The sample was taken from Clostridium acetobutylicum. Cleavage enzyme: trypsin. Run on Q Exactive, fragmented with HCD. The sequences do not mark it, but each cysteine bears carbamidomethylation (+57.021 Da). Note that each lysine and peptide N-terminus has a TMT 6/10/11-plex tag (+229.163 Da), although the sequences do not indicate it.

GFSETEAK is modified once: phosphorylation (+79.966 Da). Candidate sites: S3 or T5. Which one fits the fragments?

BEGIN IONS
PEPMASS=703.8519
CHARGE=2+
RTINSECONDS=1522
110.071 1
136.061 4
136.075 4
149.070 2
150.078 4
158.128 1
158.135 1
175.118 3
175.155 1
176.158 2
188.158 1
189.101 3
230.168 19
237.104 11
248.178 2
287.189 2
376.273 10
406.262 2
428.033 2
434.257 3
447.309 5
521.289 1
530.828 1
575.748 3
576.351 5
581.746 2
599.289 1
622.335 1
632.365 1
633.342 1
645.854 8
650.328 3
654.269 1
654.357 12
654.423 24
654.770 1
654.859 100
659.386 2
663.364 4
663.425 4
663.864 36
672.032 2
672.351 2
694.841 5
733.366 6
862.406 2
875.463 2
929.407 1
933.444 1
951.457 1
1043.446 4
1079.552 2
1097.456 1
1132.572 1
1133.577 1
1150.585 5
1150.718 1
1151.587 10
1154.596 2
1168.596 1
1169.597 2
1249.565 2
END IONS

site: T5 | peptide: GFSET[Phospho]EAK. What is seen for b3 at 521.289 and b4 at 650.328 fits T5 and does not fit S3.

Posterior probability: 0.99
Fragment annotation: y1 (376.27), y2 (447.31), y3 (576.35), b1 (287.19), b2 (434.26), b3 (521.29), b4 (650.33), y4-H3PO4 (659.39), y6-H3PO4 (875.46), b5-H3PO4 (733.37), b6-H3PO4 (862.41), b7-H3PO4 (933.44), a2 (406.26), a4 (622.34), p-H3PO4 2+ (654.86), p-H2O 2+ (694.84), tag ion (230.17)